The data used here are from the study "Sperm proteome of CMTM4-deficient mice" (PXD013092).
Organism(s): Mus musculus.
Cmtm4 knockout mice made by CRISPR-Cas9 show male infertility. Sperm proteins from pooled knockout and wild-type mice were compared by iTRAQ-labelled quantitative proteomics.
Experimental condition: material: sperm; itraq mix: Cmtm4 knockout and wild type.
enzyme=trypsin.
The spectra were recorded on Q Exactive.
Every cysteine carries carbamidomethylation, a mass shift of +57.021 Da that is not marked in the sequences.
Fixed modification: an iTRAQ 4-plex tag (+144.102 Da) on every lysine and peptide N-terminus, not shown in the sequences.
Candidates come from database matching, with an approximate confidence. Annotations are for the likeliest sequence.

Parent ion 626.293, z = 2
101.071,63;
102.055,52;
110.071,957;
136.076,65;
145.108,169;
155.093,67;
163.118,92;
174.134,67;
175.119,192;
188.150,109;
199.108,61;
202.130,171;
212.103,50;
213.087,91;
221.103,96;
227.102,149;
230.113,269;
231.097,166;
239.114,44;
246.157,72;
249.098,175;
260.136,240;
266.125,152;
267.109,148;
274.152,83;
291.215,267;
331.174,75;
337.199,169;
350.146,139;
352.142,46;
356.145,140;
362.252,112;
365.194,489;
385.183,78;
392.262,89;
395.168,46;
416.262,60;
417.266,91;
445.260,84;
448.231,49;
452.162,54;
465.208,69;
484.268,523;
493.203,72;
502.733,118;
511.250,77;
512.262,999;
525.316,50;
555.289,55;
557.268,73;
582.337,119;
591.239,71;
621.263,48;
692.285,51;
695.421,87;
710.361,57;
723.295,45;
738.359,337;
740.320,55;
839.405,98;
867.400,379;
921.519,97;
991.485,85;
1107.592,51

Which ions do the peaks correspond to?
101.071,Q immonium
102.055,y1-H2O
110.071,H immonium
136.076,Y immonium
145.108,tag ion
174.134,a1
199.108,int. PE-CO
202.130,b1
227.102,int. PE
230.113,y2-H2O
231.097,y2-NH3
239.114,int. EH-CO
249.098,int. EH-H2O
266.125,int. HQ
267.109,int. EH
337.199,a2
356.145,int. PEE
365.194,b2
385.183,y3
395.168,int. EHQ
484.268,a3
493.203,int. PEEH
502.733,b7^2+
512.262,b3
621.263,int. PEEHQ
710.361,a5
723.295,y6-NH3
738.359,b5
740.320,y6
839.405,a6
867.400,b6

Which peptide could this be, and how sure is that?
GYFPEEHQT - 98%

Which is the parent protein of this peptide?
Disintegrin and metalloproteinase domain-containing protein 7 (Adam7, O35227), residues 714 to 722.

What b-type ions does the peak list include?
b1, b2, b3, b5, b6 and b7.